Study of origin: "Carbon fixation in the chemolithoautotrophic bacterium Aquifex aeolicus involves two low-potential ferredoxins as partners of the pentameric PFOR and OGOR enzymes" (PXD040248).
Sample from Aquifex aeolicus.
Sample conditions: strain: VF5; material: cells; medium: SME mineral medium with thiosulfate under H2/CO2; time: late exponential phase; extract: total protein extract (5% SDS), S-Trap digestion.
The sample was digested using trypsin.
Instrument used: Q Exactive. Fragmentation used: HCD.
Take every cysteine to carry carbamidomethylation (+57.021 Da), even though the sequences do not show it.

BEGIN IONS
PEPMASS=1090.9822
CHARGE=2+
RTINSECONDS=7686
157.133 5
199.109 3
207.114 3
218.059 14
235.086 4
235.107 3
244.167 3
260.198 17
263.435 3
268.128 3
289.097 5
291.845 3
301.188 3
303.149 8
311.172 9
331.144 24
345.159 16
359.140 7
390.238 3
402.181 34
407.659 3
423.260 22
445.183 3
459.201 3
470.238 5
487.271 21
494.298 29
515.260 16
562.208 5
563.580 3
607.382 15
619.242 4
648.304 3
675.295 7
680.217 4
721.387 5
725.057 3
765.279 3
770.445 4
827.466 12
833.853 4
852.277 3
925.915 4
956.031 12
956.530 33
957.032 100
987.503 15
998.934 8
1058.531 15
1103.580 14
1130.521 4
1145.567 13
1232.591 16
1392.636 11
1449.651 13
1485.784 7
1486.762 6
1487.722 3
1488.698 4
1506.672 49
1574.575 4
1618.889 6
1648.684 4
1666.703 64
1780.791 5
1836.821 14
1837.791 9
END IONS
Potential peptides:
1. ALCGICGGCSSACGYIAYLK - almost certain, 99%
Molecular formula: C91H145N25O29S4; Calculated monoisotopic mass: 2179.9523 Da; Share of listed intensity explained: 61%; Bond coverage: 17 of 19; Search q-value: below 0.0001; From protein: 4Fe-4S Mo/W bis-MGD-type domain-containing protein (aq_116, O66518); Position in protein: 18-37
Annotation:
1666.703 y15
1506.672 y14
402.181 b4
494.298 y4
331.144 int(LCG)
423.260 y3
487.271 a5
260.198 y2
1232.591 y11
515.260 b5
345.159 b3
1058.531 y9
987.503 y8
607.382 y5
218.059 int(CG)
1836.821 y17
1145.567 y10
1449.651 y13
827.466 y7
1392.636 y12
998.934 y18^2+
675.295 b6
289.097 int(ACG)
157.133 a2
1648.684 y15-H2O
1574.575 b15
770.445 y6
833.853 y15^2+
235.107 int(AY)
207.114 int(AY-CO)